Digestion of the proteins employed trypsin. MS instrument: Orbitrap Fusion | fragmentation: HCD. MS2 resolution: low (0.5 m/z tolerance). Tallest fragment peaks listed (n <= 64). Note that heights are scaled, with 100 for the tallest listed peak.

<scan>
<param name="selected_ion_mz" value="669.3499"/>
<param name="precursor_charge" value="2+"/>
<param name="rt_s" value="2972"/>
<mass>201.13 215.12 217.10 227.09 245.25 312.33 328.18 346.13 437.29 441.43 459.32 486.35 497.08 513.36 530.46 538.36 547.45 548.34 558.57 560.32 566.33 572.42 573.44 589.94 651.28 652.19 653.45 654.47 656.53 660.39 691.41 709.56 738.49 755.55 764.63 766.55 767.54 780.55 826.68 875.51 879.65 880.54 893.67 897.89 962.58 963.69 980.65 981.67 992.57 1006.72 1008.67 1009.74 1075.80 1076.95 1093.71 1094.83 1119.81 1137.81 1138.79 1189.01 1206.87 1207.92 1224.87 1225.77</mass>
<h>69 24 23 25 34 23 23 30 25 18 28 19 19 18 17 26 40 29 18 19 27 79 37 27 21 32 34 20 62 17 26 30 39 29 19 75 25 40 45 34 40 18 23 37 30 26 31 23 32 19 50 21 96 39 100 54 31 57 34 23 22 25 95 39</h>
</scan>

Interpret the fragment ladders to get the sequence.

For precursor m/z 669.3499 and charge 2+: neutral mass 1336.685 Da.

y-ion series, C-terminus onward, starting at 19.018 (water plus a proton):
y2 245.25: +226.23 = a gap consistent with E + P, or L/I + L/I
y3 346.13: +100.88 = T
y5 572.42: +226.29 = a gap consistent with E + P, or L/I + L/I
y6 709.56: +137.14 = H
y7 780.55: +70.99 = A
y8 879.65: +99.10 = V
y9 1008.67: +129.02 = E
y10 1137.81: +129.14 = E
y11 1224.87: +87.06 = S
Difference between MH+ and the last y ion: 112.82 = L/I

Reading the b ions from the N-terminus, with a proton (1.007) as the start:
b2 201.13: +200.12 = a gap consistent with A + E, or C + P, or L/I + S, or T + V
b4 459.32: +258.19 = possibly E + E
b5 558.57: +99.25 = V
b7 766.55: +207.98 = a gap consistent with A + H
b9 992.57: +226.02 = a gap consistent with E + P, or L/I + L/I
b10 1093.71: +101.14 = T
b11 1206.87: +113.16 = L/I
Subtracting water and the last b ion from MH+: 112.81 = L/I

Sequence with mass gaps: LSEEVAH<gap 226.02>TLL. I and L are not distinguished.

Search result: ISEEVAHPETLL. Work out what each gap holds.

226.02 = PE (calculated 226.095)
Whole peptide: calculated 1336.687 Da, measured 1336.685.

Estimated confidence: firm
Peaks accounted for: b10+ 1093.71, y11+ 1224.87, y5+ 572.42, b7+ 766.55, b2+ 201.13, y10+ 1137.81, b10+ isotope 1094.83, y9+ 1008.67, b10++ 547.45, y8+ 879.65, y7+ 780.55, y11+ isotope 1225.77, y5+ isotope 573.44, y10+ isotope 1138.79, y2+ 245.25, b9+ 992.57, y3+ 346.13, y6+ 709.56, b4+ 459.32, y6-H2O+ 691.41, b7+ isotope 767.54, b3-H2O+ 312.33, b11+ 1206.87, y9+ isotope 1009.74, b9++ 497.08, b5+ 558.57, b4-H2O+ 441.43, y8+ isotope 880.54, a5+ 530.46, precursor-H2O++ 660.39